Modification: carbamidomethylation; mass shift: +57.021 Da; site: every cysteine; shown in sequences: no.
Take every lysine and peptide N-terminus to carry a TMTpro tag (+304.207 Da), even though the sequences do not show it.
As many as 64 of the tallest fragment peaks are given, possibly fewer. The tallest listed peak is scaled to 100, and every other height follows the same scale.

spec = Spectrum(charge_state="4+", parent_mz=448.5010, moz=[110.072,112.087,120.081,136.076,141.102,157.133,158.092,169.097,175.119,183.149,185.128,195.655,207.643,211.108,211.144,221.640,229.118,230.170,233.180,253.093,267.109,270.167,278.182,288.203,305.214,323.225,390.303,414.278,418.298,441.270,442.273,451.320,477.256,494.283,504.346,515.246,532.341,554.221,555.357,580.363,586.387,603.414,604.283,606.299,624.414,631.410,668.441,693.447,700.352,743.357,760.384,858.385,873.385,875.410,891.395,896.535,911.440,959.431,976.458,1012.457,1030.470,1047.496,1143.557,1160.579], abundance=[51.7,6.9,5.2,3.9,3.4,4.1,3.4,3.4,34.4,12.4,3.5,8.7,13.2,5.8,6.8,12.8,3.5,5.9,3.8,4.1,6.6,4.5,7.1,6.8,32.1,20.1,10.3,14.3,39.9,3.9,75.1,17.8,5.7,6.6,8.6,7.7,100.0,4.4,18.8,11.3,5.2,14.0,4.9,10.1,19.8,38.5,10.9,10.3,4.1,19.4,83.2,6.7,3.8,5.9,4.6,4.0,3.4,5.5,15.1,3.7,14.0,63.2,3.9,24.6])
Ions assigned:
| m/z | ion |
|---|---|
| 175.119 | y1 |
| 494.283 | y3 |
| 760.384 | y5 |
| 875.410 | y6 |
| 976.458 | y7 |
| 1047.496 | y8 |
| 1160.579 | y9 |
| 418.298 | b1 |
| 532.341 | b2 |
| 631.410 | b3 |
| 158.092 | y1-NH3 |
| 477.256 | y3-NH3 |
| 606.299 | y4-NH3 |
| 743.357 | y5-NH3 |
| 858.385 | y6-NH3 |
| 959.431 | y7-NH3 |
| 1030.470 | y8-NH3 |
| 515.246 | y8-H2O^2 |
| 1143.557 | y9-NH3 |
| 390.303 | a1 |
| 504.346 | a2 |
| 603.414 | a3 |
| 157.133 | IA-CO internal |
| 185.128 | IA internal |
| 253.093 | DH internal |
| 267.109 | HE internal |
| 110.072 | imm(H) |
| 112.087 | imm(R-NH3) |
| 136.076 | imm(Y) |
| 305.214 | cleaved tag |
Proposed peptide: LNVIATDHEYRR
Reliability: 0.99
Modifications: only the fixed ones; Molecular formula: C72[13C]7H128N22[15N]2O23; Calculated monoisotopic mass: 1789.9760 Da; Mass error: -0.6 ppm; Intensity explained: 65%; Backbone bonds with an ion: 9 of 11; From protein: Collagen alpha-1(VI) chain (COL6A1, A0A9F2R3C1); Taxon: Python bivittatus; Precursor neutral mass: 1789.975 Da

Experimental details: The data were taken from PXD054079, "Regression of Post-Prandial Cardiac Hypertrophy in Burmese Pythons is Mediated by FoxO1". The sample derives from Python bivittatus. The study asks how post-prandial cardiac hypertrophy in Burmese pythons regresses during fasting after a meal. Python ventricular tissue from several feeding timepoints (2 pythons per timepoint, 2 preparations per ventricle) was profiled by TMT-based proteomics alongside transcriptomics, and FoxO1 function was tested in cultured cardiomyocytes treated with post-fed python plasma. Digestion: trypsin. MS used: Q Exactive HF-X. Fragment m/z values are singly charged equivalents where a charge could be assigned, and as recorded otherwise.